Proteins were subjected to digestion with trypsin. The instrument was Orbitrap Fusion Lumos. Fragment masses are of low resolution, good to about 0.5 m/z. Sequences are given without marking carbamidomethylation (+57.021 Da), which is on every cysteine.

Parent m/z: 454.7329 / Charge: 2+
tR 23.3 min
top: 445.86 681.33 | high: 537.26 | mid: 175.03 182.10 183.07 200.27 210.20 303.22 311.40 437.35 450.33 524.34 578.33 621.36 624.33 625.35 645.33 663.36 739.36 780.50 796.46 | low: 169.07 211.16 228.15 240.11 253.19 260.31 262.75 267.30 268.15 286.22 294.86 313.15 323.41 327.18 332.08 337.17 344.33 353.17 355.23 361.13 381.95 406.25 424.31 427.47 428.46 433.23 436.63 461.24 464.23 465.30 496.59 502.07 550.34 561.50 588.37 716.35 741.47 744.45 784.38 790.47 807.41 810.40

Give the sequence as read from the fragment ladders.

The precursor appears at m/z 454.7329 with charge 2+; its neutral mass is 907.451 Da.

Take water plus a proton (19.018) as the start and read the y series from the C-terminus:
y1 175.03: +156.01 = R
y(n) 303.22: +128.19 = a gap (could be K/Q, or A + G, in either order)
y(n) 450.33: +147.11 = F
y(n) 537.26: +86.93 = S
y(n) 624.33: +87.07 = S
y(n) 681.33: +57.00 = G
y(n) 780.50: +99.17 = V
Delta mass, final y ion to intact peptide (MH+): 127.96 = K/Q

Result: (K/Q)VGSSF[128.19 Da]R, incomplete where a mass is shown.

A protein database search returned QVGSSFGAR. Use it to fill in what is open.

GA accounts for the 128.19 gap (calc. 128.059).
The whole peptide comes to 907.451 Da, against 907.451 measured.

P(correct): 0.99
What each peak is: 175.03: y(1), 200.27: a(2), 210.20: b(2)-H2O, 268.15: b(3)-NH3, 303.22: y(3), 355.23: b(4)-NH3, 445.86: p-H2O^2, 450.33: y(4), 537.26: y(5), 578.33: a(6), 588.37: b(6)-H2O, 624.33: y(6), 645.33: b(7)-H2O, 681.33: y(7), 780.50: y(8)